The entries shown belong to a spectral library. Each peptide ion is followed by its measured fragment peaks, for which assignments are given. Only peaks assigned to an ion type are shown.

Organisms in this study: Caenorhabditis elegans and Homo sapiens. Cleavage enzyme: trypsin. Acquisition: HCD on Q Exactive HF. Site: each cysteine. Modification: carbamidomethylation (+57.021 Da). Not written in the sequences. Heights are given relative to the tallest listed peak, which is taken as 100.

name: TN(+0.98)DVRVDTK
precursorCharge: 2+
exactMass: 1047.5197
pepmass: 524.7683
productMz: [74.061,84.081,101.108,129.102,130.087,147.113,199.072,217.082,230.150,248.161,332.109,359.216,416.731,470.272,474.242,515.767,587.283,717.429,783.368,801.376,832.454,947.485]
abundance: [39,43,8,85,31,75,4,9,17,100,8,11,11,40,9,5,5,18,6,56,8,11]
label: ["a1","imm(K-NH3)","imm(K)","y1-H2O","y1-NH3","y1","b2-H2O","b2","y2-H2O","y2","b3","y6++","y7++","internal DVRV","y8++","precursor-H2O++","b5","y6","b7-H2O","b7","y7","y8"]
Certainty: confident

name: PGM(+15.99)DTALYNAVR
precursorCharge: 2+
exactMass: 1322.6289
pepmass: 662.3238
productMz: [127.087,136.076,155.082,158.093,175.119,238.119,302.117,353.146,417.139,459.269,622.333,630.322,735.413,806.454,907.504,1022.531,1162.588,1226.582]
abundance: [14,100,52,14,71,17,26,23,24,14,43,28,38,49,43,40,45,15]
label: ["a2","imm(Y)","b2","y1-NH3","y1","b3-CH4SO","b3","b4-CH4SO","b4","y4","y5","precursor-CH4SO++","y6","y7","y8","y9","y11-CH4SO","y11"]
Certainty: confident